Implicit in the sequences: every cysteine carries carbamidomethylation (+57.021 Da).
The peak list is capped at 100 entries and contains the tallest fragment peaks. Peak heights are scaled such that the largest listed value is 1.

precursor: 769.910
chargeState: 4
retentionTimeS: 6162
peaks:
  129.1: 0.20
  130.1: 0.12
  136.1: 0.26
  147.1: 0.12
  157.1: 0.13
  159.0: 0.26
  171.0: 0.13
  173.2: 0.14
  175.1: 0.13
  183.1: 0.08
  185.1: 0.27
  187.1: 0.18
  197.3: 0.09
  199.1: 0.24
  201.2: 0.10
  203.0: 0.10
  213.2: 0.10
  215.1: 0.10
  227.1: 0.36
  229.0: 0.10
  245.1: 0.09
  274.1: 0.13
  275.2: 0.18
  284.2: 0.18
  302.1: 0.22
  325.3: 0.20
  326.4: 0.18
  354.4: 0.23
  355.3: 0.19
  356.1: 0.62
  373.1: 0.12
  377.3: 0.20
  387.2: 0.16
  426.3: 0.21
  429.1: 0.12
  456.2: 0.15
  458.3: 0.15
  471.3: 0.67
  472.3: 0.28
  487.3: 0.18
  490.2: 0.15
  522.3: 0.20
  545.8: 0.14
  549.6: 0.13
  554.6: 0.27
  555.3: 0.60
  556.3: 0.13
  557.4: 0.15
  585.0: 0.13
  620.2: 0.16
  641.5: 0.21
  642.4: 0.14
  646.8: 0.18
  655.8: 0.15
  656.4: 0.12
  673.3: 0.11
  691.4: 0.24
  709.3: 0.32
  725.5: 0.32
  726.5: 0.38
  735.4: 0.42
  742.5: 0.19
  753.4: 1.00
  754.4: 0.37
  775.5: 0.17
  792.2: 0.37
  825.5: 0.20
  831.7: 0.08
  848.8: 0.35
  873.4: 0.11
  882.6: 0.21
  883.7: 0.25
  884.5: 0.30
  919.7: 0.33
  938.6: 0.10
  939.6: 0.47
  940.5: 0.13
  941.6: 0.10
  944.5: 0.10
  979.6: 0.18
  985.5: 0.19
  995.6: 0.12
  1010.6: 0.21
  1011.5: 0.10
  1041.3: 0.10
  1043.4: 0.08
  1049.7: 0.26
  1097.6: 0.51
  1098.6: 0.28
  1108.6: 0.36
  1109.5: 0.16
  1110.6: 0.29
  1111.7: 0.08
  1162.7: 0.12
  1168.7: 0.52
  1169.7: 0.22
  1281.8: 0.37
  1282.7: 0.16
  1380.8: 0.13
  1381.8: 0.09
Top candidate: VLRGEPTPEEMAALMAVLASAGGGPAEPVKK
ID confidence: 99%
PTMs: none; Chemical formula: C134H226N36O42S2; Matched intensity: 53%; Species: Mycolicibacterium smegmatis; Precursor neutral mass: 3075.611 Da
Annotated peaks:
m/z 147.1: y1
m/z 275.2: y2
m/z 471.3: y4
m/z 825.5: y8
m/z 882.6: y9
m/z 939.6: y10
m/z 1010.6: y11
m/z 1097.6: y12
m/z 1168.7: y13
m/z 585.0: y13++
m/z 1281.8: y14
m/z 641.5: y14++
m/z 1380.8: y15
m/z 726.5: y16++
m/z 792.2: y17++
m/z 919.7: y20++
m/z 1049.7: y22++
m/z 1162.7: y24++
m/z 213.2: b2
m/z 426.3: b4
m/z 555.3: b5
m/z 753.4: b7
m/z 377.3: b7++
m/z 979.6: b9
m/z 1108.6: b10
m/z 129.1: y1-H2O
m/z 735.4: b7-H2O
m/z 725.5: a7
m/z 185.1: b3++ or a2
m/z 848.8: y18++ or b16++
m/z 472.3: y4 M+1
m/z 556.3: b5 M+1
m/z 754.4: b7 M+1
m/z 940.5: y10 M+1
m/z 1011.5: y11 M+1
m/z 1098.6: y12 M+1
m/z 1109.5: b10 M+1
m/z 1169.7: y13 M+1
m/z 1282.7: y14 M+1

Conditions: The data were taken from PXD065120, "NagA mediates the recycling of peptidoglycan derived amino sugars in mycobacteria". The sample was taken from Mycolicibacterium smegmatis. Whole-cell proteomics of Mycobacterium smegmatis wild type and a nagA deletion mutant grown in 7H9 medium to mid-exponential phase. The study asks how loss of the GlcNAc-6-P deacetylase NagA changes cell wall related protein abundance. Protease for the digest: trypsin. The instrument in this experiment was Orbitrap Fusion. Fragment m/z values are accurate only to about 0.5.